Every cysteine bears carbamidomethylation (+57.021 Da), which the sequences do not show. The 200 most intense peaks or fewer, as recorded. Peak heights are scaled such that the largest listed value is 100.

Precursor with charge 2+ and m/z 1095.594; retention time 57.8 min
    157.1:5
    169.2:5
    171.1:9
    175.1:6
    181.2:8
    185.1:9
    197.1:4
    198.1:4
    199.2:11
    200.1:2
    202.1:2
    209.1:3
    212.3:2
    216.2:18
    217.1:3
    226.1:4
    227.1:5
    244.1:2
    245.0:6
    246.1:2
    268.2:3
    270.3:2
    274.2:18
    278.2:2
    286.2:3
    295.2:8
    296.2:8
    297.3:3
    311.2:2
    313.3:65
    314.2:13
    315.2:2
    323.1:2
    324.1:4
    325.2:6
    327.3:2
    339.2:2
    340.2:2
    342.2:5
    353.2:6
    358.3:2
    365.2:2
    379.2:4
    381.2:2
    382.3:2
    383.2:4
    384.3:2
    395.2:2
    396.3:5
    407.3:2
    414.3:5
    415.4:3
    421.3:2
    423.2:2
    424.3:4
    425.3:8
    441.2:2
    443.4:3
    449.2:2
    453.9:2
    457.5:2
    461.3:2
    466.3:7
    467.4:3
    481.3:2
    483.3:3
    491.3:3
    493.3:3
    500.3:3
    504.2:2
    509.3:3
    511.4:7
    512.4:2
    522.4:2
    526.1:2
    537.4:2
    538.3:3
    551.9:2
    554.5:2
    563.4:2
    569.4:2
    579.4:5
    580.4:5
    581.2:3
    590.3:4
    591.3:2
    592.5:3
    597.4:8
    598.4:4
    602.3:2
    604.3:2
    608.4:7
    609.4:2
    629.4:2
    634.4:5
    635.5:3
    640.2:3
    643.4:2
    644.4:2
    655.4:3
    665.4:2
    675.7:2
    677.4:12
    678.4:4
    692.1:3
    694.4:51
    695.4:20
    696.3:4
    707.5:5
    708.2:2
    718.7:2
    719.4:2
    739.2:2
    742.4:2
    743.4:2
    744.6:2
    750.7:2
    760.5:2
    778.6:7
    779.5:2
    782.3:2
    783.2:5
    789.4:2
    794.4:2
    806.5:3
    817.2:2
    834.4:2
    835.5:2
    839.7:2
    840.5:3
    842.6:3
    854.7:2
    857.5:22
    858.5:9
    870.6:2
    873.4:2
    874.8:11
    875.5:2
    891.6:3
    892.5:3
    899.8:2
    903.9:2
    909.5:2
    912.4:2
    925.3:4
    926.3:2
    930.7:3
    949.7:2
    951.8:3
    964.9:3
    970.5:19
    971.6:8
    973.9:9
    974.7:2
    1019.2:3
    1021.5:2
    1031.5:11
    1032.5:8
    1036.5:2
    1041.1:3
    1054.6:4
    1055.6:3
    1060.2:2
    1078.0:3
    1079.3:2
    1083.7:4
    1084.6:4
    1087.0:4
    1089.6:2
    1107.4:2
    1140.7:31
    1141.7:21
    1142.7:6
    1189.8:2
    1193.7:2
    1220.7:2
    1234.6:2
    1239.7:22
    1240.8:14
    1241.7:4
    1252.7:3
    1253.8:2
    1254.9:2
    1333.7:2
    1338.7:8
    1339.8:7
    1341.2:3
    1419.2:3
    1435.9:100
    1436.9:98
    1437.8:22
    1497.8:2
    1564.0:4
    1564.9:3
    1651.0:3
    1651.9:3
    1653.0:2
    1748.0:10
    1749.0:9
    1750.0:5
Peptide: EDPTPSKPVVGIIYPPPEVR
Confidence: very strong
Formula: C101H160N24O30 | Monoisotopic mass: 2189.1732 Da | Explained intensity: 51% | Cleavages seen: 18 of 19 | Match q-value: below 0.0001 | Precursor neutral mass: 2189.173 Da
Fragment ions: 175.1 y1; 227.1 b2-H2O; 245.0 b2; 274.2 y2; 324.1 b3-H2O; 342.2 b3; 425.3 b4-H2O; 483.3 y4-NH3; 500.3 y4; 579.4 y5-H2O; 580.4 y5-NH3; 581.2 y5-NH3 M+1; 597.4 y5; 598.4 y5 M+1; 677.4 y6-NH3; 678.4 y6-NH3 M+1; 694.4 y6; 695.4 y6 M+1; 834.4 b8-H2O; 840.5 y7-NH3; 857.5 y7; 858.5 y7 M+1; 874.8 y16++; 970.5 y8; 971.6 y8 M+1; 973.9 y18++; 1031.5 y19++; 1083.7 y9; 1089.6 b11-H2O; 1140.7 y10; 1141.7 y10 M+1; 1239.7 y11; 1240.8 y11 M+1; 1333.7 b13; 1338.7 y12; 1339.8 y12 M+1; 1435.9 y13; 1436.9 y13 M+1; 1564.0 y14; 1564.9 y14 M+1; 1651.0 y15; 1651.9 y15 M+1; 1748.0 y16; 1749.0 y16 M+1

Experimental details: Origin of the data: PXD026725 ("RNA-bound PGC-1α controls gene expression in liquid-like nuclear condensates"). Organism(s): Mus musculus. Proteins were cut into peptides with trypsin. Fragment m/z values are accurate only to about 0.5.